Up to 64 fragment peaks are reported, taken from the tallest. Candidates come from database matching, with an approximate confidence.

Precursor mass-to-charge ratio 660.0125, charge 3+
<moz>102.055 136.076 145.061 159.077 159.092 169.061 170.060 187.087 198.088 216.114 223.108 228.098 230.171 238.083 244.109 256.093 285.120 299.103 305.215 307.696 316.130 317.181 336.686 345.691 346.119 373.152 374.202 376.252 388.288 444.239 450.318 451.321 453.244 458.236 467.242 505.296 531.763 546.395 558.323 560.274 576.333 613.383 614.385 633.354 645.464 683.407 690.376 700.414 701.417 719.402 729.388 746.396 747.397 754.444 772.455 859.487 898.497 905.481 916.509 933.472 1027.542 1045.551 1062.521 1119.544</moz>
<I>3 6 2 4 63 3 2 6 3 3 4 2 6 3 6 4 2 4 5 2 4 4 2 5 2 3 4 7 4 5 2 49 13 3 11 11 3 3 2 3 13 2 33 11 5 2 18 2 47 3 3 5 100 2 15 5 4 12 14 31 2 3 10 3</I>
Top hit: (+304.21)-AEAGGGWEGSASYK(+304.21)
ID confidence: 99%
PTMs: a TMTpro tag on the N-terminus and a TMTpro tag on K14
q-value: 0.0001
Protein: WW domain-binding protein 2 (Wbp2, P97765)
Protein's organism: Mus musculus
Measured neutral mass: 1977.016 Da
Peak labels: 102.055 is immonium E; 136.076 is immonium Y; 145.061 is int GS; 159.077 is int SA; 159.092 is immonium W; 216.114 is int GW-CO; 244.109 is int GW; 305.215 is intact tag; 307.696 is y2^2; 316.130 is int WE; 373.152 is int GWE; 376.252 is b1; 451.321 is y1; 505.296 is b2; 558.323 is b3-H2O; 576.333 is b3; 614.385 is y2; 633.354 is b4; 683.407 is y3-H2O; 690.376 is b5; 701.417 is y3; 719.402 is a6; 729.388 is b6-H2O; 747.397 is b6; 754.444 is y4-H2O; 772.455 is y4; 859.487 is y5; 898.497 is y6-H2O; 905.481 is a7; 916.509 is y6; 933.472 is b7; 1027.542 is y7-H2O; 1045.551 is y7; 1062.521 is b8; 1119.544 is b9

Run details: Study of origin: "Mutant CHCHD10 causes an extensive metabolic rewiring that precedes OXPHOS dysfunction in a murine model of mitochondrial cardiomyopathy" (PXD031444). Source organism: Mus musculus. Experimental condition: material: heart. Digestion was done with trypsin. Instrument = Orbitrap Fusion Lumos; fragmentation = HCD.